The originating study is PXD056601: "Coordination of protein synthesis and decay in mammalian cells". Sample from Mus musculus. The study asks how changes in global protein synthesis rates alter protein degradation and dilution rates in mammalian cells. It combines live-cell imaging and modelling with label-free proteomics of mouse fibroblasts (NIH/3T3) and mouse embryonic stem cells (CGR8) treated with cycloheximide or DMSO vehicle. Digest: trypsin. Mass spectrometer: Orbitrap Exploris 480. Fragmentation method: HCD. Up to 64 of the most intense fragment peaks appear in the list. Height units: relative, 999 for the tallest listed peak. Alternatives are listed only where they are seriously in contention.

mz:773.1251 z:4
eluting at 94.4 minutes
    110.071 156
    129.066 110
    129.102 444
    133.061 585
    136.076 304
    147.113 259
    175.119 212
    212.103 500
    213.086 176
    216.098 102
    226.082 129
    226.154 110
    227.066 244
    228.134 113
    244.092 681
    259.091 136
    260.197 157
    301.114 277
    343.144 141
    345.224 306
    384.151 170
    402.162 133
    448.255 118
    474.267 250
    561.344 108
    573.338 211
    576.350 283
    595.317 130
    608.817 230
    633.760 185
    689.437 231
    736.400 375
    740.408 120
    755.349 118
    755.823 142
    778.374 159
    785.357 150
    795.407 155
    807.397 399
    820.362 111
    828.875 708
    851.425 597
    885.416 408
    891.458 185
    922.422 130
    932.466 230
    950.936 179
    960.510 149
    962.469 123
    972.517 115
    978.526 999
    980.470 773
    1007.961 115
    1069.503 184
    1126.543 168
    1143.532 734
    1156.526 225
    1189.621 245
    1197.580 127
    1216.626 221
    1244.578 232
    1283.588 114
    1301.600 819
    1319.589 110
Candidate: KPGPPVLSSDPNMLSNEEAGHHFEQMLK (99%)
Modifications: none
Formula: C134H209N37O43S2
Theoretical neutral mass: 3088.4746 Da
Bond coverage: 15 of 27
From protein: Nuclear pore complex protein Nup155 (Nup155, Q99P88)
Peak annotations: 147.113 = y1 +K; 260.197 = y2 +L; 795.407 = y6; 932.466 = y7 +H; 1126.543 = y9 +GH; 1197.580 = y10 +A; 785.357 = y13++ +NEE; 828.875 = y14++ +S; 885.416 = y15++ +L; 950.936 = y16++ +M; 1007.961 = y17++ +N; 226.154 = b2 +KP; 576.350 = b6; 689.437 = b7 +L; 345.224 = b7++; 978.526 = b10 +SSD; 1189.621 = b12 +PN; 595.317 = b12++; 129.102 = y1-H2O; 778.374 = y6-NH3; 820.362 = y14-NH3++; 960.510 = b10-H2O; 343.144 = internal PNM; 448.255 = internal PGPPV; 110.071 = Imm-H
Likely co-fragmented peptide: DQGTYEDYVEGLR (2+), giving 175.119 = y1; 244.092 = b2; 301.114 = b3; 402.162 = b4; 474.267 = y4; 573.338 = y5; 736.400 = y6; 851.425 = y7; 980.470 = y8; 1143.532 = y9; 1244.578 = y10; 1301.600 = y11